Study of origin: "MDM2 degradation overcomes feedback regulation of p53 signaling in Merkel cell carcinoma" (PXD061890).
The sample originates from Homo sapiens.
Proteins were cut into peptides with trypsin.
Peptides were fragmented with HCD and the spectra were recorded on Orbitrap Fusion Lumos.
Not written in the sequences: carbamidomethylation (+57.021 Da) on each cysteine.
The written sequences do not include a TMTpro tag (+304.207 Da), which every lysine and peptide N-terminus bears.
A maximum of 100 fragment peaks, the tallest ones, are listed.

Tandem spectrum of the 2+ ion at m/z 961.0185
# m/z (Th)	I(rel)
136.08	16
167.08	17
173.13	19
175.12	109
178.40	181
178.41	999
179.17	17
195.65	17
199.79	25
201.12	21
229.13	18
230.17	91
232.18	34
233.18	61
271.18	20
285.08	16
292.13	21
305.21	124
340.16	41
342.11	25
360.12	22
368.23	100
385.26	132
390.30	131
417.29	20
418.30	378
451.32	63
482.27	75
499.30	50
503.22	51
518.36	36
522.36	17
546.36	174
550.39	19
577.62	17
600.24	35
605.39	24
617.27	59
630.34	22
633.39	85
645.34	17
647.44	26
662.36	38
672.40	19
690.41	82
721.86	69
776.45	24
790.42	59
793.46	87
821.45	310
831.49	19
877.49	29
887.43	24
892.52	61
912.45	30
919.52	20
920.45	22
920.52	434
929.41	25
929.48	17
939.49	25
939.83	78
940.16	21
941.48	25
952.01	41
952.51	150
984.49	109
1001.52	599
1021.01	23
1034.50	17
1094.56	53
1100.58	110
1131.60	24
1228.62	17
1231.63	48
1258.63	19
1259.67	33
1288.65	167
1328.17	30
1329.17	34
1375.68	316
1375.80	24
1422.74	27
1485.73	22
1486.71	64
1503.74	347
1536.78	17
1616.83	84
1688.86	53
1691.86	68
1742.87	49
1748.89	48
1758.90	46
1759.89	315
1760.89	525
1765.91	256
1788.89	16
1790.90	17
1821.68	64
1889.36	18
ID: LQSGMVPNQYNPLR (prob. 0.99)
PTMs: only the fixed ones | Chemical formula: C78[13C]7H138N22[15N]2O24S | Theoretical neutral mass: 1920.0212 Da | Precursor mass error: +0.6 ppm | Intensity explained: 55% | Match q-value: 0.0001 | Neutral mass: 1920.022 Da
Peak assignments: Y immonium = 136.08 | y1 = 175.12 | y2-17 = 271.18 | internal QY = 292.13 | intact tag = 305.21 | internal PNQ = 340.16 | y3-17 = 368.23 | y3 = 385.26 | a1 = 390.30 | b1 = 418.30 | y4-17 = 482.27 | y4 = 499.30 | internal PNQY = 503.22 | a2 = 518.36 | b2 = 546.36 | a3 = 605.39 | internal PNQYN = 617.27 | b3 = 633.39 | y5-17 = 645.34 | y5 = 662.36 | b4-18 = 672.40 | b4 = 690.41 | y6 = 790.42 | a5 = 793.46 | b5 = 821.45 | y7-17 = 887.43 | a6 = 892.52 | b6 = 920.52 | p-18(2+) = 952.01 | p-17(2+) = 952.51 | y8-17 = 984.49 | y8 = 1001.52 | y9 = 1100.58 | y10 = 1231.63 | b9 = 1259.67 | y11 = 1288.65 | y12 = 1375.68 | b10 = 1422.74 | y13-18 = 1485.73 | y13-17 = 1486.71 | y13 = 1503.74 | b11 = 1536.78